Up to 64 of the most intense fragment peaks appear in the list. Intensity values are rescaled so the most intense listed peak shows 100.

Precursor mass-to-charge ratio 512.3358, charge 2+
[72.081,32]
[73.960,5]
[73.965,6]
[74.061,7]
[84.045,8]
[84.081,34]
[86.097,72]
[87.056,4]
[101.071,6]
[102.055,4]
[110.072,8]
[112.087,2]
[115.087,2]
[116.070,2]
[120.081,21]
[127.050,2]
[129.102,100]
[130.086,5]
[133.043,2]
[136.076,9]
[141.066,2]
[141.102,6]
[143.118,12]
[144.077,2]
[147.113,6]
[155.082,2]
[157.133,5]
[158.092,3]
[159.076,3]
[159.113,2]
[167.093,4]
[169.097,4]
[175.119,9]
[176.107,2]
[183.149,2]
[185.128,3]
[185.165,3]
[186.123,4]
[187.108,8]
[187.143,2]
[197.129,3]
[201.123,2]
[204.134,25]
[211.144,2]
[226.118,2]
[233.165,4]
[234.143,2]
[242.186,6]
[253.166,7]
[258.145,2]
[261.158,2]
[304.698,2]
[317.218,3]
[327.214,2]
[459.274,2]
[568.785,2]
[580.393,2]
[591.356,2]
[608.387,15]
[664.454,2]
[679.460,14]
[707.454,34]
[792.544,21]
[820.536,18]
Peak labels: 72.081 -> imm V | 84.081 -> imm K-NH3 | 86.097 -> imm L/I | 112.087 -> imm R-NH3 | 143.118 -> a1 | 186.123 -> y2-H2O | 187.108 -> y2-NH3 | 204.134 -> y2 | 304.698 -> b5++ | 317.218 -> y3 | 327.214 -> b2 | 580.393 -> a5 | 591.356 -> b5-NH3 | 608.387 -> b5 | 679.460 -> a6 | 707.454 -> b6 | 792.544 -> a7 | 820.536 -> b7
Top hit: (cam)-LRPIAVIKG
Certainty: less likely
Neutral mass: 1022.657 Da

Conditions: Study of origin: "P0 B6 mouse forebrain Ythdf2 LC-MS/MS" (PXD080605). Source organism: Mus musculus. Conditions of this sample: strain: C57BL/6; material: forebrain; time: postnatal day 0; genotype: Mettl14 conditional knockout (Nestin-Cre); treatment: Ythdf2 antibody pull-down; extract: co-immunoprecipitation, in-gel digest. Protease used: trypsin. Spectra from Q Exactive Plus, fragmentation method HCD.